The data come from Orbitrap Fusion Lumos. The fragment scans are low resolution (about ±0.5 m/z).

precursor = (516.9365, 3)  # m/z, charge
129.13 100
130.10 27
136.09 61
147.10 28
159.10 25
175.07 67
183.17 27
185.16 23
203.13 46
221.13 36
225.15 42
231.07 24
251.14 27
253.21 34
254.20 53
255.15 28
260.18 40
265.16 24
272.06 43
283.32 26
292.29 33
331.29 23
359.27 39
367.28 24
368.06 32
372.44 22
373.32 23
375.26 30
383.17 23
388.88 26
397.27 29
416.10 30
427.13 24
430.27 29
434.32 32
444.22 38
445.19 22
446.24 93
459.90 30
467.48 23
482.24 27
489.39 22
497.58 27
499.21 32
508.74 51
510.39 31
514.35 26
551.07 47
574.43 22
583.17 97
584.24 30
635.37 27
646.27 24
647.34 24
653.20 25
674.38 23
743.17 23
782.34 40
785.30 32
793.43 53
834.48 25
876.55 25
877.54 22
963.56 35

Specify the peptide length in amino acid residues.
The peptide is 14 residues long.

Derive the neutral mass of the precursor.
Taking the proton mass 1.00728 off the m/z and then multiplying by 3 gives 1547.788 Da.

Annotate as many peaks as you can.
175.07 y1, 359.27 y3, 446.24 y4, 583.17 y5, 292.29 y5++, 793.43 y7, 397.27 y7++, 514.35 y9++, 159.10 b2, 427.13 b8++, 367.28 b4-H2O, 254.20 y2-H2O or b3-H2O, 272.06 y2 or b3, 584.24 y5 13C

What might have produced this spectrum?
ASLLHSM[+15.9949]PLHSSPR
Chance of being right: 99%
Runners-up: none

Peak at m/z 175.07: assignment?
The peak at m/z 175.07 is y1: the last residue (R), charge 1+.